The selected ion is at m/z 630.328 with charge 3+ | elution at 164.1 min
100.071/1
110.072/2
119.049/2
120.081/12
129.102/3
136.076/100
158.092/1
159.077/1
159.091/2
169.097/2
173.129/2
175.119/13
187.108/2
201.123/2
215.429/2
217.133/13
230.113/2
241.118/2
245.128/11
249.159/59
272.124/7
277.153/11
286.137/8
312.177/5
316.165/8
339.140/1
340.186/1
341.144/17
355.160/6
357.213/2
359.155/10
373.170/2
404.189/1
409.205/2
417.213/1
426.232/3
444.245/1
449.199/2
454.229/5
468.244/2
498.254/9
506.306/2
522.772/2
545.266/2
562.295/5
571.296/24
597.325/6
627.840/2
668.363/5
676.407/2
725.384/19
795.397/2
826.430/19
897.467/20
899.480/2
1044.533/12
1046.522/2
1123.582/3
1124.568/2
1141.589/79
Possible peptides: {"YLGDVSIPFATGAVWHR": "99%"}
Elemental formula: C89H129N23O23; Calculated monoisotopic mass: 1887.9632 Da; Share of listed intensity explained: 89%; Cleavages seen: 13 of 16; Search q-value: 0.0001; Measured neutral mass: 1887.962 Da; Stretches of unproven order: Y1-L2, G3-D4, V5-S6
Fragment matches:
| m/z | ion |
|---|---|
| 136.076 | Imm-Y |
| 1141.589 | y10 |
| 249.159 | a2 |
| 571.296 | y10++ |
| 897.467 | y8 |
| 725.384 | y6 |
| 826.430 | y7 |
| 217.133 | internal-PF-CO |
| 175.119 | y1 |
| 1044.533 | y9 |
| 120.081 | Imm-F |
| 245.128 | internal-PF |
| 277.153 | b2 |
| 359.155 | internal-GDVS |
| 498.254 | y3 |
| 286.137 | internal-LGD |
| 316.165 | b3-H2O |
| 272.124 | internal-GDV |
| 597.325 | y4 |
| 668.363 | y5 |
| 562.295 | y10-H2O++ |
| 312.177 | y2 |
| 1123.582 | y10-H2O |
| 173.129 | internal-SI-CO |
| 187.108 | internal-VS |
| 627.840 | y11++ |
| 1124.568 | y10-NH3 |
| 110.072 | Imm-H |
| 449.199 | b4 |
| 169.097 | internal-VS-H2O |
| 230.113 | internal-ATG |
| 159.091 | Imm-W |
| 522.772 | y9++ |
| 201.123 | internal-SI |
| 241.118 | y3-NH3++ |
| 417.213 | internal-PFAT |
| 158.092 | y1-NH3 |
| 159.077 | internal-TG |

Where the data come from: Proteins were subjected to digestion with trypsin. Instrument: Q Exactive.